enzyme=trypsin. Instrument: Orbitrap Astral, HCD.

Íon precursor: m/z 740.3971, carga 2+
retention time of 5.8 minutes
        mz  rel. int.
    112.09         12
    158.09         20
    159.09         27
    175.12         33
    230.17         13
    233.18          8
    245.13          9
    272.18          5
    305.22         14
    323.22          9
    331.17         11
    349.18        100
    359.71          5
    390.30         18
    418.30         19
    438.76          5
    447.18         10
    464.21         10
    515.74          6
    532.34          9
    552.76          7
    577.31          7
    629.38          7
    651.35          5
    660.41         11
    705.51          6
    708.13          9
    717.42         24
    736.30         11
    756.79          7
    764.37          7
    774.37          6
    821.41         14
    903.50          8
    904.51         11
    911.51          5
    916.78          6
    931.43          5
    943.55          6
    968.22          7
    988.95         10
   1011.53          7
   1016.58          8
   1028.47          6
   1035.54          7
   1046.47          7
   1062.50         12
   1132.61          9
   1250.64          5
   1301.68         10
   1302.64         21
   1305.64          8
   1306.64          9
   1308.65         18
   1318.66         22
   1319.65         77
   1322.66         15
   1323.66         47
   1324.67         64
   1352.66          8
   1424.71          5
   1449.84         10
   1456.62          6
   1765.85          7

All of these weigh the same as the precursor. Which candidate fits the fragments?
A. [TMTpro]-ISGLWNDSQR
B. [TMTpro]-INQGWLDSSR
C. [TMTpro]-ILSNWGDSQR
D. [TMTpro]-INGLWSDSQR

Answer: B

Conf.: almost certain
Peak identities:
  112.09 imm(R-NH3)
  158.09 y1-NH3
  159.09 imm(W)
  175.12 y1
  245.13 y2-NH3
  305.22 whole tag
  331.17 y3-H2O
  349.18 y3
  390.30 a1
  418.30 b1
  447.18 y4-NH3
  464.21 y4
  532.34 b2
  660.41 b3
  717.42 b4
  903.50 b5
  931.43 y8-NH3
  1016.58 b6
  1062.50 y9